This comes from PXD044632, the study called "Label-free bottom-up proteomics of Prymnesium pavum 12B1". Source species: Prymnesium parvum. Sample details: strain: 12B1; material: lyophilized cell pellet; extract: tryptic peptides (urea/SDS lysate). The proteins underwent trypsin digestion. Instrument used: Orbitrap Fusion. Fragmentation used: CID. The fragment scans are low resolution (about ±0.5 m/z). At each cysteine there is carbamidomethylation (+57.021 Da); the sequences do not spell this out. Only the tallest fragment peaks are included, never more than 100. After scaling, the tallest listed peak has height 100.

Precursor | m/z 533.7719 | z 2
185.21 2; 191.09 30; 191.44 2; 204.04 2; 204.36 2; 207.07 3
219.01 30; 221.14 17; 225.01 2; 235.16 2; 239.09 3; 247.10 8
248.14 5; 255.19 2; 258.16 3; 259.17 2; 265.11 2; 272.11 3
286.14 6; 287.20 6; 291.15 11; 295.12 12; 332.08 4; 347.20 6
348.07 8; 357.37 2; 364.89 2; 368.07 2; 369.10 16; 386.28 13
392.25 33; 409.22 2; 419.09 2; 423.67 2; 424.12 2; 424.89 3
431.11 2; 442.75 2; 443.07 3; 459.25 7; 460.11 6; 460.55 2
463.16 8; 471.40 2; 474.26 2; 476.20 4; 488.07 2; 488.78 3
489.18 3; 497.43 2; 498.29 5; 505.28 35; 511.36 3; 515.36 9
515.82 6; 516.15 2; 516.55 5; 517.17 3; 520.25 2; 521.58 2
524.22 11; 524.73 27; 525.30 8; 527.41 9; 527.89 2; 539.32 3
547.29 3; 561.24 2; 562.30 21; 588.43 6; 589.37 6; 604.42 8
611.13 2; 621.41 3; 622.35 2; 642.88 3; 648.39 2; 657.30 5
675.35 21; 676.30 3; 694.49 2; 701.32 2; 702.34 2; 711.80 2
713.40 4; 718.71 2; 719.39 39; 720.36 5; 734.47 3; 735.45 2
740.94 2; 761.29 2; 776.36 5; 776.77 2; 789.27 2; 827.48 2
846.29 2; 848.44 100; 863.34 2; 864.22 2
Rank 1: AFEDVITSGK
Reliability: 99%
Mods: none
Elemental formula: C47H75N11O17
Precursor mass error: -4.7 ppm
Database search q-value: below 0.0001
Neutral mass: 1065.529 Da
Annotation:
a2: 191.09
y2: 204.04
b2: 219.01
y3: 291.15
b3: 348.07
y4: 392.25
b4: 463.16
y5: 505.28
precursor-H2O^2: 524.73
b5: 562.30
y6: 604.42
b6-H2O: 657.30
b6: 675.35
b6+i: 676.30
y7-NH3: 702.34
y7: 719.39
y7+i: 720.36
b7: 776.36
y8: 848.44
b8: 863.34